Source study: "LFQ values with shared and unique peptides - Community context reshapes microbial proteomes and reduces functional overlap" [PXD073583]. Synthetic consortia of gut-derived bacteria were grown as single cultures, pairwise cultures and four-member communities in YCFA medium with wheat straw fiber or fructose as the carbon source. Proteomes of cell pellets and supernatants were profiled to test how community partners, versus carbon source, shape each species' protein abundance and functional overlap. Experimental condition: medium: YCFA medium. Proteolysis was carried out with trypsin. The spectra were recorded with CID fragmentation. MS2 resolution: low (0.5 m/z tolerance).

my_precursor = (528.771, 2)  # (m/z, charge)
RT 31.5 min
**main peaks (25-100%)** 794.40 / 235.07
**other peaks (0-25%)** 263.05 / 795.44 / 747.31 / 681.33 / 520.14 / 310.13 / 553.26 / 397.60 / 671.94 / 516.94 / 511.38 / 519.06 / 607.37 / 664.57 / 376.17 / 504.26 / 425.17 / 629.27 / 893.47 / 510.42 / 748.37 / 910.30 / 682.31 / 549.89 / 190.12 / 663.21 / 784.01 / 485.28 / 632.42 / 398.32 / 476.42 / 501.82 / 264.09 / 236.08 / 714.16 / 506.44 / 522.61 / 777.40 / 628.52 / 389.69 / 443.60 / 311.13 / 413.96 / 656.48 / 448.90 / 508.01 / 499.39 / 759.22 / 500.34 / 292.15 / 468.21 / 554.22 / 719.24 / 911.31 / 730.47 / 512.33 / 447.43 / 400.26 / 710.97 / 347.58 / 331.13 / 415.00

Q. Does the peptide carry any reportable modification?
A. Modifications to report: none.

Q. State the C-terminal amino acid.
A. Lysine (K)

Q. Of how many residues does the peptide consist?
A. A total of 8 residues.

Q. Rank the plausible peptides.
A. YVLQQDYK
Confidence: very high
Runners-up: none found

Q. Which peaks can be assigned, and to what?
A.
310.13: y(2)
425.17: y(3)
553.26: y(4)
681.33: y(5)
794.40: y(6)
397.60: y(6)++
263.05: b(2)
376.17: b(3)
504.26: b(4)
632.42: b(5)
747.31: b(6)
910.30: b(7)
663.21: y(5)-H2O
235.07: a(2)
554.22: y(4) isotope
682.31: y(5) isotope
748.37: b(6) isotope
795.44: y(6) isotope
911.31: b(7) isotope

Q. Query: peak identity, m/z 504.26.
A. The identity of the m/z 504.26 peak is b(4): the first 4 residues (YVLQ), charge 1+.

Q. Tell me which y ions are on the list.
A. y2, y3, y4, y5 and y6.

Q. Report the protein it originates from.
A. Beta-lactamase superfamily domain-containing protein (SAMN02745229_01937, A0A1M5Z2S2, Butyrivibrio fibrisolvens), residues 330 to 337.

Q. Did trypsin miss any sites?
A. It has none.